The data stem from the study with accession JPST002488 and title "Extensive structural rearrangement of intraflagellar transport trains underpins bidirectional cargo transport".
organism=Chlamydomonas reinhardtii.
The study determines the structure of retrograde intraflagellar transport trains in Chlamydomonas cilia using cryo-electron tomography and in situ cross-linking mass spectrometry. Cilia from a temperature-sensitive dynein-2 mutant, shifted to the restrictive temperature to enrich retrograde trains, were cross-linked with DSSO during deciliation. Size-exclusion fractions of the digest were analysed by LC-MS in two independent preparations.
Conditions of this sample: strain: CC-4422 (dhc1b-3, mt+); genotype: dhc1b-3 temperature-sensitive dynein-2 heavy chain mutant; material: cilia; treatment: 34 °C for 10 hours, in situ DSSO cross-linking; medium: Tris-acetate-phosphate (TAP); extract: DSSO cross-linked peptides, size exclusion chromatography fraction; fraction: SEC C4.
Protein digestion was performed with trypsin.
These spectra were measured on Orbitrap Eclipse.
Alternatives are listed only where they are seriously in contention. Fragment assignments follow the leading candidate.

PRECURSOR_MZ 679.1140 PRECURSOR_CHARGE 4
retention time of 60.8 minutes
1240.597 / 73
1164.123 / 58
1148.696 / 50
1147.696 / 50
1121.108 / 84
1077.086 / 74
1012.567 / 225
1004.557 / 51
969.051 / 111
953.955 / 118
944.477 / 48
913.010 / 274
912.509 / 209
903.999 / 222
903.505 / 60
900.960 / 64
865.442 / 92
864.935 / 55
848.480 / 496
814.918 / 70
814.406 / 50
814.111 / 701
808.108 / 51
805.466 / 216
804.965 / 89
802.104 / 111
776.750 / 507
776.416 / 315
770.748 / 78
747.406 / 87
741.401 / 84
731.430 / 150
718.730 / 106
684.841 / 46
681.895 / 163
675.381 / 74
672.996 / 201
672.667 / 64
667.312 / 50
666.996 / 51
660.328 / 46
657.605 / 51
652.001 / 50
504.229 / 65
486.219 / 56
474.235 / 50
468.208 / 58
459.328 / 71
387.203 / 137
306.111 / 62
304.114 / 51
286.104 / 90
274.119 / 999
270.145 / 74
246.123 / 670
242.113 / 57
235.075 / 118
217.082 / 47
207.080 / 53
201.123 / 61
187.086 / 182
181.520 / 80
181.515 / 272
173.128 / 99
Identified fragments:
173.128,LS-CO internal
201.123,LS internal
217.082,SE internal
246.123,a2
274.119,b2
286.104,SSE-H2O internal
304.114,SSE internal
387.203,b3
459.328,y4
474.235,b4
504.229,QHTH internal
675.381,y18^3
681.895,y12^2
731.430,y13^2
747.406,y20^3
776.416,y21^3
776.750,y21^3 isotope
804.965,y14^2
814.111,y22^3
848.480,y15^2
903.505,y16-H2O^2
903.999,y16-NH3^2
912.509,y16^2
913.010,y16^2 isotope
969.051,y17^2
1012.567,y18^2
1077.086,y19^2
1147.696,y10
1148.696,y10 isotope
1164.123,y21^2
Ranking:
  SWLSSESLQSFVSQHTHSIIALKK: 0.99
Chemical formula: C122H193N33O37
Theoretical neutral mass: 2712.4235 Da
Mass error: +1.2 ppm
Matched intensity: 68%
Backbone bonds with an ion: 13 of 23
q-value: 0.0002
Order not fixed by the main ion series: S1-W2, S13-Q14, H15-I20, A21-K24